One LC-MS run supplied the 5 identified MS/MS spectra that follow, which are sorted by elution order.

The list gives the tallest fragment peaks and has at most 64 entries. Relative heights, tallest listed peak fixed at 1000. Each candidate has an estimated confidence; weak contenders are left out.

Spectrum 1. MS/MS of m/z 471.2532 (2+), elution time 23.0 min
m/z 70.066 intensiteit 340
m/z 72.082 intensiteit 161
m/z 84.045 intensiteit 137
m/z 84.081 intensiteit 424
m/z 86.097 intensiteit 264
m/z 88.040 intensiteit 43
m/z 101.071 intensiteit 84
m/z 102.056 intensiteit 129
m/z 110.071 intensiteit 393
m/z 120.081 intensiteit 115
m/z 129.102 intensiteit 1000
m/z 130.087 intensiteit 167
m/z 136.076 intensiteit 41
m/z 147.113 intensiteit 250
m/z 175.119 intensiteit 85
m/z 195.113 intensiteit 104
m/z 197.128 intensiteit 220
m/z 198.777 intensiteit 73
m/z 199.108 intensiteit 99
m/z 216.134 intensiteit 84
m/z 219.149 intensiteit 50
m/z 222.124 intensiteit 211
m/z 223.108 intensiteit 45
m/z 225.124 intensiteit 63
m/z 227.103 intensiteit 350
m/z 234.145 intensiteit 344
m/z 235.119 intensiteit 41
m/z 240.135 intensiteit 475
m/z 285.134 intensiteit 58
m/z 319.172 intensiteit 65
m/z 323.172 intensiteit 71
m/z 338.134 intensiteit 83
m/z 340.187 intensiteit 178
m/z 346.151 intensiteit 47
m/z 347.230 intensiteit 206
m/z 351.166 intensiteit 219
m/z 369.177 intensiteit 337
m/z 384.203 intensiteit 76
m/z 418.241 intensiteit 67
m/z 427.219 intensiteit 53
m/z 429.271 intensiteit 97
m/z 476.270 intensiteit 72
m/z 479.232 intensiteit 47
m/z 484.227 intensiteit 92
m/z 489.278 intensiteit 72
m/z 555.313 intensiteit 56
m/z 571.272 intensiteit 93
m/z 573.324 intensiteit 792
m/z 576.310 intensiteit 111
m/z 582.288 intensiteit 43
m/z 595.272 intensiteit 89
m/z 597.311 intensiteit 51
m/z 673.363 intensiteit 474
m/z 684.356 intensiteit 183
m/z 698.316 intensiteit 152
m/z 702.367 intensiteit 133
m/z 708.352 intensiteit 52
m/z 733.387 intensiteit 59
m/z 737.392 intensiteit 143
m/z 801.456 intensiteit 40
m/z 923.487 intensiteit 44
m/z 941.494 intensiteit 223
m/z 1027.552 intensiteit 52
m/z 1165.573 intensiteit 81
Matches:
1. [Gln->pyro-Glu]-QKEPEISK, 99%
PTMs: cyclisation to pyroglutamate on the N-terminus
Chemical formula: C41H68N10O15
Intensity explained: 67%
From protein: Cyclic nucleotide-binding domain protein (FUT82_04460, A0A0B7GSZ0)
Precursor neutral mass: 940.492 Da
What each peak is:
ion	m/z
y1-H2O	129.102
y5	573.324
b2	240.135
Imm-K-NH3	84.081
int. EP	227.103
y2	234.145
Imm-P	70.066
b3	369.177
Imm-L/I	86.097
y1	147.113
precursor	941.494
b3-H2O	351.166
b2-H2O	222.124
y3	347.230
y6-H2O	684.356
int. PEI	340.187
y1-NH3	130.087
a1	84.045
y6	702.367
Imm-E	102.056
int. EP-CO	199.108
b5	595.272
y2-H2O	216.134
Imm-Q	101.071
y4	476.270
y5-H2O	555.313
int. PEIS	427.219
b6	708.352
b2-NH3	223.108

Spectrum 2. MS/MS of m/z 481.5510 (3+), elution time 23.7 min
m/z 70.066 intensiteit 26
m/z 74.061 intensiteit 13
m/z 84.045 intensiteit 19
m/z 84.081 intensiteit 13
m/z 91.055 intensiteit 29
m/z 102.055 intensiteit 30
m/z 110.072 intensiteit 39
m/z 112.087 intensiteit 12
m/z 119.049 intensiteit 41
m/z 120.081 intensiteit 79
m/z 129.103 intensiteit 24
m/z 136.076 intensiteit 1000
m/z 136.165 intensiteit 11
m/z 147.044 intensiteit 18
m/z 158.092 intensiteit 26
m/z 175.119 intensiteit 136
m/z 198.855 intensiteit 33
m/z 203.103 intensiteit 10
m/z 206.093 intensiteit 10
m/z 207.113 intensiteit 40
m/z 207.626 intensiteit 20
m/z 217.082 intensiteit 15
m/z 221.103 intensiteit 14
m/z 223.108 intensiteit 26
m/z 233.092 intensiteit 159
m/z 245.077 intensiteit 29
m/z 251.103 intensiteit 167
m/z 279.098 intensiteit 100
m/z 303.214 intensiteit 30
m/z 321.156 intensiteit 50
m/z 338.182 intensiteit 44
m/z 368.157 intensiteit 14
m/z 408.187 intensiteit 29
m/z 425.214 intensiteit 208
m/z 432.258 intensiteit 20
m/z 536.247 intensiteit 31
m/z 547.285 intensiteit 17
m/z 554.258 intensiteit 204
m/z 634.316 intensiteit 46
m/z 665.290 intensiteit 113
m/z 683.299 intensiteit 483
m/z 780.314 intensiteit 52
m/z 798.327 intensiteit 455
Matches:
1. TEHM[Oxidation]FFSDEKR, 90%
PTMs: oxidation on M4
Chemical formula: C62H91N17O21S
Intensity explained: 13%
From protein: Pyruvate, phosphate dikinase (ppdK, A0A0B7GVS2)
Precursor neutral mass: 1441.631 Da
What each peak is:
ion	m/z
y1	175.119
Imm-F	120.081
y5	634.316
Imm-H	110.072
y2	303.214
Imm-E	102.055
y1-NH3	158.092
y3-H2O^2+	207.626
y3	432.258
Imm-E-H2O	84.045
y4	547.285
b3	368.157
Imm-K-NH3	84.081
a1	74.061
Imm-R-NH3	112.087
a2	203.103
Further peaks fit a co-eluting peptide: YDEESYR [z=2] - b2 279.098, y2 338.182, y3 425.214, y4 554.258, y5 683.299, y6 798.327

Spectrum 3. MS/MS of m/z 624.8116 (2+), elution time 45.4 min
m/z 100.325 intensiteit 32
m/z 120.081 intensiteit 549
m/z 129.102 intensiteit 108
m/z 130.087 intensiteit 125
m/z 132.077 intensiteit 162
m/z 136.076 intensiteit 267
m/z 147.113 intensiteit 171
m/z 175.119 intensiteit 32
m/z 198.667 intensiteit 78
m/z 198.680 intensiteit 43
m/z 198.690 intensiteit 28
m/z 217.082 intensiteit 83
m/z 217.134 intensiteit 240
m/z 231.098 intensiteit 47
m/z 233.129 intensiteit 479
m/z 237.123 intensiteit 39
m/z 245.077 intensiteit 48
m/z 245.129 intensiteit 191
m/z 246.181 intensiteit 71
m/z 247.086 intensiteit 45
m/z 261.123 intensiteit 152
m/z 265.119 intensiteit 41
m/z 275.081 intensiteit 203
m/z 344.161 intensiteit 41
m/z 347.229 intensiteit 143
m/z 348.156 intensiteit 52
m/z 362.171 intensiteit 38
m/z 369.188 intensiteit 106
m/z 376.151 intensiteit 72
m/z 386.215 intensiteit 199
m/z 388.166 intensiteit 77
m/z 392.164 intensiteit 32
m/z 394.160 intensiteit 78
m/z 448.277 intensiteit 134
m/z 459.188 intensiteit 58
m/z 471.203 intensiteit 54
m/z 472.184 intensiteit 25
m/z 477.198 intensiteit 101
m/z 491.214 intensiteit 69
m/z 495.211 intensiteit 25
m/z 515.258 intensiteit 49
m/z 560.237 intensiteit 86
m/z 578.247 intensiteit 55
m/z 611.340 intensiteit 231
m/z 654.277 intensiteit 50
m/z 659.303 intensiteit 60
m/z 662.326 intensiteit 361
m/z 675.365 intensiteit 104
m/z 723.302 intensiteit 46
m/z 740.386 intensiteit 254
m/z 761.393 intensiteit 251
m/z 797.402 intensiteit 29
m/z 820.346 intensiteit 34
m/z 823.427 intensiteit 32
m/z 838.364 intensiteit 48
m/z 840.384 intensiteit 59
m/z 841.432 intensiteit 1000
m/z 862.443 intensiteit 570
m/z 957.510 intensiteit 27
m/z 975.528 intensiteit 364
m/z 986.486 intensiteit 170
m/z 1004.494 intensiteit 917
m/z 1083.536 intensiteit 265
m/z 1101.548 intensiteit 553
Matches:
1. FPYTEYTTVK, 99%
PTMs: none
Chemical formula: C60H85N11O18
Intensity explained: 65%
From protein: Protein-export membrane protein SecF (secF, A0A0B7GZZ2)
Precursor neutral mass: 1247.609 Da
What each peak is:
ion	m/z
y7	841.432
y8	1004.494
y9	1101.548
Imm-F	120.081
int. PY-CO	233.129
Imm-Y	136.076
y9-H2O	1083.536
y6	740.386
a2	217.134
y5	611.340
b2	245.129
y1	147.113
y8-H2O	986.486
int. PY	261.123
y3	347.229
y4	448.277
y1-NH3	130.087
y1-H2O	129.102
int. YTE	394.160
int. YTE-H2O	376.151
y2	246.181
int. PYTE	491.214
int. PYTEY	654.277
int. TE	231.098
int. YT	265.119
int. PYT-H2O	344.161
int. YT-CO	237.123
int. PYT	362.171
y7-H2O	823.427
int. TEYT	495.211

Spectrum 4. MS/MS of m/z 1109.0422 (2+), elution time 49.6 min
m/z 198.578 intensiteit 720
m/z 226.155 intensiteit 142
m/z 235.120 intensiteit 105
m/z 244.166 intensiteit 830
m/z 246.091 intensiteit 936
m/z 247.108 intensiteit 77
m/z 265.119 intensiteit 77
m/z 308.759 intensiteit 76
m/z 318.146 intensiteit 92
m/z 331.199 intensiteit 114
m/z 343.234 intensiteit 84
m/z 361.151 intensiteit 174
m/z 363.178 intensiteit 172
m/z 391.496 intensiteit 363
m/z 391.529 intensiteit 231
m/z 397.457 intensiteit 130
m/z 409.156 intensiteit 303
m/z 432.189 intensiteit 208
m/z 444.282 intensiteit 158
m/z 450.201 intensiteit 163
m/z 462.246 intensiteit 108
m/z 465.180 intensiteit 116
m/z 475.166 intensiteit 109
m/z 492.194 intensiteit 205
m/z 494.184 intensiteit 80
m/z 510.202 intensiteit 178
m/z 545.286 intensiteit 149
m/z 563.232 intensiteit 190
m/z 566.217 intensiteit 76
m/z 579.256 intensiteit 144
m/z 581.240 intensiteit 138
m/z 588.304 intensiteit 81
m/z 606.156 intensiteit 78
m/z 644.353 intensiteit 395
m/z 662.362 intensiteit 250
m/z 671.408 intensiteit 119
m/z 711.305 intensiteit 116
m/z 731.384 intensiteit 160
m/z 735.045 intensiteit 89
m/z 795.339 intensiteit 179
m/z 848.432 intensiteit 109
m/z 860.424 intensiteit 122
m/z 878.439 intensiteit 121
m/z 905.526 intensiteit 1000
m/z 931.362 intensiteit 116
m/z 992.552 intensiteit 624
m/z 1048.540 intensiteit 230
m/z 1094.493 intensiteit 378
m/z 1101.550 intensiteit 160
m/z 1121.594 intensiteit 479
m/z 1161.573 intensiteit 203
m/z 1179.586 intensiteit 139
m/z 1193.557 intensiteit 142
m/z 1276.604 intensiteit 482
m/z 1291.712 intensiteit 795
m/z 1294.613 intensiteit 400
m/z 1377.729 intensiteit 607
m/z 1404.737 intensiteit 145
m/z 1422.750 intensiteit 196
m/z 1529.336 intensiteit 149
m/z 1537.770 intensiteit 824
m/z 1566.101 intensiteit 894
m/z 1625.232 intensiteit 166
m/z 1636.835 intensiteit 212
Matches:
1. MNYTAVDMGIESPHQVTVPK, 99%
PTMs: none
Chemical formula: C96H153N25O31S2
Intensity explained: 52%
From protein: Pyruvate:ferredoxin (Flavodoxin) oxidoreductase (nifJ, A0AAE6IUL6)
Precursor neutral mass: 2216.070 Da
What each peak is:
ion	m/z
y8	905.526
b2	246.091
y2	244.166
y14	1537.770
y12	1291.712
y9	992.552
y10	1121.594
b3	409.156
int. PHQVTV	662.362
y15	1636.835
b4-H2O	492.194
y13	1422.750
b5-H2O	563.232
b7	795.339
b4	510.202
int. PHQ	363.178
int. NYTA	450.201
y4	444.282
y13-H2O	1404.737
y2-H2O	226.155
b5	581.240
y6	671.408
int. PHQV	462.246
int. PH	235.120
y3	343.234
int. YT	265.119
int. YT-H2O	247.108

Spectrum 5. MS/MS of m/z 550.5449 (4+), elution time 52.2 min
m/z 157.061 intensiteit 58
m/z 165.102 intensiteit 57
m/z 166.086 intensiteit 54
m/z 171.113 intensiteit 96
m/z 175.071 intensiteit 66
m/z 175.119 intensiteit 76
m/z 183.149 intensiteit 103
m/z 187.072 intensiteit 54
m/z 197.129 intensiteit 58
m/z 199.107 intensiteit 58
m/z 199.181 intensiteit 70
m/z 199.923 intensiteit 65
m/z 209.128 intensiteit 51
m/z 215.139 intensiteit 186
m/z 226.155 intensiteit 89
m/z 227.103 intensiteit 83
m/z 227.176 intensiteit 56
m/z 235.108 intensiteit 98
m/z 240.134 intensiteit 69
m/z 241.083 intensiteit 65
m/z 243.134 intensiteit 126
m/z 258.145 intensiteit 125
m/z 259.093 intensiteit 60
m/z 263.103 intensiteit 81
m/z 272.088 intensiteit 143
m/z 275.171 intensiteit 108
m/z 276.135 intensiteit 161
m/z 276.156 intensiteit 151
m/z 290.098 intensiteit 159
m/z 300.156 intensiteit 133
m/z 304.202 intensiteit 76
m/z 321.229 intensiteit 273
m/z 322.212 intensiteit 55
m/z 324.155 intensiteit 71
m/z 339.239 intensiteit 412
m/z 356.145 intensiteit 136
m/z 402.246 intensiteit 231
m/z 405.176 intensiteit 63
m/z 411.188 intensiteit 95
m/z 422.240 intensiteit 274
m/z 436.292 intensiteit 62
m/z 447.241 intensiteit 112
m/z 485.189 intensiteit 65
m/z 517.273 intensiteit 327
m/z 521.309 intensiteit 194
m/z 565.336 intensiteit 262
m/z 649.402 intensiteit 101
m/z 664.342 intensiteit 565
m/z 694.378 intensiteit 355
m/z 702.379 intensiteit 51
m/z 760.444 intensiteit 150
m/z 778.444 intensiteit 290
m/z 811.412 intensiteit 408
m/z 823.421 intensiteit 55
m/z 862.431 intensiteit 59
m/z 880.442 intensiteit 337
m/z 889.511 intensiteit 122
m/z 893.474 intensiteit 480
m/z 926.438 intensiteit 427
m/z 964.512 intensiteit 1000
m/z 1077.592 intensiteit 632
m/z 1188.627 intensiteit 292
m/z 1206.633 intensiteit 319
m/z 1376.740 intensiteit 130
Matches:
1. KPIPEEEGLELADEKVFGAK, 99%
PTMs: none
Chemical formula: C99H159N23O33
Intensity explained: 65%
From protein: Flagellar filament outer layer protein FlaA (FUT82_03555, A0A0B7GZY4)
Precursor neutral mass: 2198.150 Da
What each peak is:
ion	m/z
y9	964.512
y10	1077.592
y8	893.474
b3	339.239
b6	694.378
b8	880.442
y11	1206.633
y11-H2O	1188.627
y7	778.444
y4	422.240
b3-H2O	321.229
b5	565.336
y5	521.309
int. LE-CO	215.139
int. FGA	276.135
int. PEE	356.145
int. EGL	300.156
y13	1376.740
int. LE	243.134
y3-NH3	258.145
y8^2+	447.241
y3	275.171
y6	649.402
int. GL	171.113
b2	226.155
int. PE	227.103
int. EE-H2O	241.083
int. PEEE	485.189
b4	436.292
int. EE	259.093
b8-H2O	862.431
int. PE-CO	199.107
b3-NH3	322.212
b7	823.421
int. EG	187.072
b2-NH3	209.128
Further peaks fit a co-eluting peptide: SSDFFDINR [z=2] - b2 175.071, y1 175.119, b3 290.098, y3 402.246, y4 517.273, y5 664.342, y6 811.412, y7 926.438

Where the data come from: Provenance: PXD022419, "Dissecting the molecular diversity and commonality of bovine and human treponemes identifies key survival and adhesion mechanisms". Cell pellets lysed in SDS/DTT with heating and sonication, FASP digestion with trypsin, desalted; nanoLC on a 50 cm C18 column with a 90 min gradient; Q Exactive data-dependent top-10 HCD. Conditions of this sample: organism: Treponema phagedenis; material: cell pellet. Protease for the digest: trypsin. Instrument | Q Exactive.